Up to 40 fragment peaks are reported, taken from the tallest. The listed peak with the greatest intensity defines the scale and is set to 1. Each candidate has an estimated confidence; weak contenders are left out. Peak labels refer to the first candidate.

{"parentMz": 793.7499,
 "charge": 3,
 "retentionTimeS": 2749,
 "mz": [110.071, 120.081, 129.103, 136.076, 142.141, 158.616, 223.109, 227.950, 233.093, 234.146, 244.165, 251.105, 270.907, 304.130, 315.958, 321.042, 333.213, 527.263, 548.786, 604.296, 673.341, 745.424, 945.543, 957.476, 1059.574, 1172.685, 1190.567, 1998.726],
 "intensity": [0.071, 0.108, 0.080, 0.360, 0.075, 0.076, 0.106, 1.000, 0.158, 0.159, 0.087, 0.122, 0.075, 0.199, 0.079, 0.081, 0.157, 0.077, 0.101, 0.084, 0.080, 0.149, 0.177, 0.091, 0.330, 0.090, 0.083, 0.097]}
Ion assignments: 234.146: y2 +SK, 333.213: y3 +V, 745.424: y7, 945.543: y9 +SL, 1059.574: y10 +N, 1172.685: y11 +L, 251.105: b2 +YS, 604.296: b10²⁺, 129.103: y1-H2O, 233.093: b2-H2O, 304.130: b3-H2O, 1190.567: b10-NH3, 223.109: a2, 136.076: Imm-Y
Potential peptides:
* YSALDKWTNQLNSLNQAVVSK: high
Molecular formula: C105H167N29O34 | Error: +2.0 ppm | Cleavages seen: 7 of 20 | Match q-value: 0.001 | Order taken from the database: Y1-S2, A3-Q10, S13-L14, N15-V18, S20-K21

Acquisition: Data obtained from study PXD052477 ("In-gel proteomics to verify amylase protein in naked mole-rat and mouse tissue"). The study covers Mus musculus and Heterocephalus glaber. The sample: extract: in-gel tryptic digest. Proteins were cut into peptides with trypsin. The fragmentation method was HCD, and the measurements were made on Orbitrap Exploris 480.